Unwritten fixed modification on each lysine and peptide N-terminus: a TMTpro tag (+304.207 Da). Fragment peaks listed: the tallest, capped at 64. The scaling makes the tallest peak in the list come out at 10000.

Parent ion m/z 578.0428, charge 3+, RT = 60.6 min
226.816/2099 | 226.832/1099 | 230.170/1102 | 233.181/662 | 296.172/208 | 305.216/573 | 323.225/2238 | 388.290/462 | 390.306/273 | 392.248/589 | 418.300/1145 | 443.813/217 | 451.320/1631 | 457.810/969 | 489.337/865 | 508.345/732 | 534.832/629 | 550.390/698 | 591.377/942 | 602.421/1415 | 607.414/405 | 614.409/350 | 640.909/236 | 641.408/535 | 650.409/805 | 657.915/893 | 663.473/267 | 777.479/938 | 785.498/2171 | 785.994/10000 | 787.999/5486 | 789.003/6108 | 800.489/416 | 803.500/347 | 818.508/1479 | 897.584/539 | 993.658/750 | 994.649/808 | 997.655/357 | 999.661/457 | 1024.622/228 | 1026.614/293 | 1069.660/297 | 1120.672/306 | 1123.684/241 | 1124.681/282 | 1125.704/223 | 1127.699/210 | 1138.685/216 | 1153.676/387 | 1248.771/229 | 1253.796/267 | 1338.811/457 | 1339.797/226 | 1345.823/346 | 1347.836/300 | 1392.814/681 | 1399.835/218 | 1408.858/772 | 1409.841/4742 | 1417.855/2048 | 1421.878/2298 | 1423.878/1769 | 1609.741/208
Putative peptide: LAIVGRPNVGK, 0.60; alternatively IAIVGRPNVGK, 0.35
These differ only by I and L, which have the same mass.
Fragment ions (top candidate): 451.320 = y1 | 508.345 = y2 | 607.414 = y3 | 818.508 = y5 | 657.915 = y10²⁺ | 418.300 = b1 | 489.337 = b2 | 602.421 = b3 | 457.810 = b6²⁺ | 1125.704 = b8 | 641.408 = b10²⁺ | 897.584 = b6-NH3 | 993.658 = b7-H2O | 994.649 = b7-NH3 | 390.306 = a1 | 305.216 = cleaved tag

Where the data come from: The proteins were cleaved with trypsin. Data were collected on Orbitrap Fusion Lumos.